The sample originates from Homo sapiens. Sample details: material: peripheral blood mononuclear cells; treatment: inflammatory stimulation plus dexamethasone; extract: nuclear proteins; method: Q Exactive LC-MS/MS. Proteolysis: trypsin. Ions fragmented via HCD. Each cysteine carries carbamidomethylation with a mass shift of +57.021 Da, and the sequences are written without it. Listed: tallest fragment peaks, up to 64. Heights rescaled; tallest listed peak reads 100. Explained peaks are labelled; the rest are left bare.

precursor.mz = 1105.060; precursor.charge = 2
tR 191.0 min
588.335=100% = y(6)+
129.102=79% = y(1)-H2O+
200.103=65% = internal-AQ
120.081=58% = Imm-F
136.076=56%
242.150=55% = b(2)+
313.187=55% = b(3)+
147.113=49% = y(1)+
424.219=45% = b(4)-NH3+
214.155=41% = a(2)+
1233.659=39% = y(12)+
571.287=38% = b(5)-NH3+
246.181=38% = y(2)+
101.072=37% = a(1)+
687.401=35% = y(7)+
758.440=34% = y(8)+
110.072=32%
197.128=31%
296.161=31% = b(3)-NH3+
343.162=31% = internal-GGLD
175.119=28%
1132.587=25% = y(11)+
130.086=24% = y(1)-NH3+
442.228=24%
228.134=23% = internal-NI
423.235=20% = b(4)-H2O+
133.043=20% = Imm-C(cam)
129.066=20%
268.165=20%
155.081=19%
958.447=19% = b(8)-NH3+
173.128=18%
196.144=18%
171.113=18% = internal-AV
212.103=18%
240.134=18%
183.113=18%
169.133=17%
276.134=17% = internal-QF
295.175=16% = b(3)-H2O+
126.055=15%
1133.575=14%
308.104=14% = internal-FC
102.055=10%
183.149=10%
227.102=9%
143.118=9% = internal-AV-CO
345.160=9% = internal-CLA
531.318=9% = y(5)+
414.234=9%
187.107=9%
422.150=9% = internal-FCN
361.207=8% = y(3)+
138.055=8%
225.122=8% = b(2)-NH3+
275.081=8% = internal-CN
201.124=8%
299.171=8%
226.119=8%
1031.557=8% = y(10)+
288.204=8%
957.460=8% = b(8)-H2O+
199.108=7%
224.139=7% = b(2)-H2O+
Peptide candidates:
- QLAQFCNITTCLAVGGLDVK via the M+1 peak	probable
Intensity explained: 71% | Cleavages seen: 12 of 19 | Protein match: Probable ATP-dependent RNA helicase DDX27 (DDX27, Q96GQ7) | Position in protein: 280-299